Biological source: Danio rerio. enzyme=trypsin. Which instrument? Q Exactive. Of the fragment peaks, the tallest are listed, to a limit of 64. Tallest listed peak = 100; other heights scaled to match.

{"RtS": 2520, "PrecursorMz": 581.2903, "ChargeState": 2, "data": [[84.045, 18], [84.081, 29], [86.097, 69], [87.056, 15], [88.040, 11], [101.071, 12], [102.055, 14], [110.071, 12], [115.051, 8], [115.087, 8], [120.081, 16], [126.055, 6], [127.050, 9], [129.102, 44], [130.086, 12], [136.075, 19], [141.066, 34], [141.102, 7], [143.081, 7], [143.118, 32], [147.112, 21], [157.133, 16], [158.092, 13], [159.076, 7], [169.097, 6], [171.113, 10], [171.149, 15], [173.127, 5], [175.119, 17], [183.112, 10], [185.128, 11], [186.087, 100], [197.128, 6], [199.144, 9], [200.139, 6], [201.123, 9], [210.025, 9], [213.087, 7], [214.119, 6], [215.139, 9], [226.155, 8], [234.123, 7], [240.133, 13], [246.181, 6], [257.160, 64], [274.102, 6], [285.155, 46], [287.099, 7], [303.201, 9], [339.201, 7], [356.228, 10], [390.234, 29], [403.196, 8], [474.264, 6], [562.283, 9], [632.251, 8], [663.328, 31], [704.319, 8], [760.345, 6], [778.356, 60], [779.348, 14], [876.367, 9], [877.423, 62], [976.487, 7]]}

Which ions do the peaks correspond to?
- 84.081: imm. K-NH3
- 87.056: a2
- 88.040: imm. D
- 115.051: b2
- 129.102: y1-H2O
- 130.086: y1-NH3
- 147.112: y1
- 158.092: a3
- 186.087: b3
- 246.181: y2
- 257.160: a4
- 274.102: internal-DTG
- 285.155: b4
- 303.201: y3
- 390.234: y4
- 562.283: y6
- 663.328: y7
- 760.345: y8-H2O
- 778.356: y8
- 877.423: y9
- 976.487: y10

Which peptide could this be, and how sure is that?
GGAVVDTGDSGVK, very strong